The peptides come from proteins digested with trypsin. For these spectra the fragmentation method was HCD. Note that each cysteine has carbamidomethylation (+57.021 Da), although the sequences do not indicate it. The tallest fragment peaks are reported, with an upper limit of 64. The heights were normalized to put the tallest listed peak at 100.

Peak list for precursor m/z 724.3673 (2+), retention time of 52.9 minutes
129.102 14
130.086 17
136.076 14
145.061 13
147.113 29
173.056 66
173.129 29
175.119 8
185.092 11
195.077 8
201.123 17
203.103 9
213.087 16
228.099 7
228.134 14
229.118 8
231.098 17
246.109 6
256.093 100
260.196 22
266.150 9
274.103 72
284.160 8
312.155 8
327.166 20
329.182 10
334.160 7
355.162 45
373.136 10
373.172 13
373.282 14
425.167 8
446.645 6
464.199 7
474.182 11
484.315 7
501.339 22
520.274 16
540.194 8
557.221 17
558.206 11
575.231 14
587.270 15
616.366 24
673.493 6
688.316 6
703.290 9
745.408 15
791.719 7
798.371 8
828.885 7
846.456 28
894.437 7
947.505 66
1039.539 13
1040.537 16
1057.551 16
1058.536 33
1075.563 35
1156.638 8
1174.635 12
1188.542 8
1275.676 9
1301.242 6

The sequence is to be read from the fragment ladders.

Neutral precursor mass: 1446.720 Da, from m/z 724.3673 at charge 2+.

Starting from water plus a proton (19.018), the y series reads from the C-terminus:
y1 147.113: +128.095 = K
y2 260.196: +113.083 = L/I
y3 373.282: +113.086 = L/I
y4 501.339: +128.057 = Q
y5 616.366: +115.027 = D
y6 745.408: +129.042 = E
y7 846.456: +101.048 = T
y8 947.505: +101.049 = T
y9 1075.563: +128.058 = Q
y10 1174.635: +99.072 = V
y11 1275.676: +101.041 = T
Step from the final y ion to the whole peptide (MH+): 172.05 = perhaps D + G (order unknown)

b ions in order from the N-terminus, measured from a proton (1.007):
b 173.056: +172.049 = perhaps D + G (order unknown)
b 274.103: +101.047 = T
b 373.172: +99.069 = V
b 1188.542: +815.370 = a gap of unknown composition
Step from the last b ion to MH+ less water: 241.17 = perhaps K + L/I (order unknown)

Together the steps give [172.049 Da]TVQTTEDQLLK, with each open stretch written as its mass. L = Leu or Ile.

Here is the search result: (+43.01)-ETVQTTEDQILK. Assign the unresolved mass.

The gap of 172.049 is (+43.01)-E, calculated 172.048.
Calculated mass 1446.720 Da; observed 1446.720 Da.

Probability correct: 99%
Interpreted peaks: 129.102 [y1-18], 130.086 [y1-17], 145.061 [a1], 147.113 [y1], 173.056 [b1], 173.129 [int TV-28], 185.092 [int TT-18], 201.123 [int TV], 203.103 [int TT], 213.087 [int TE-18], 228.134 [int VQ], 231.098 [int TE], 246.109 [a2], 256.093 [b2-18], 260.196 [y2], 274.103 [b2], 329.182 [int TVQ], 355.162 [b3-18], 373.136 [int EDQ], 373.172 [b3], 373.282 [y3], 474.182 [int TEDQ], 484.315 [y4-17], 501.339 [y4], 616.366 [y5], 745.408 [y6], 846.456 [y7], 947.505 [y8], 1057.551 [y9-18], 1058.536 [y9-17], 1075.563 [y9], 1174.635 [y10], 1188.542 [b10], 1275.676 [y11]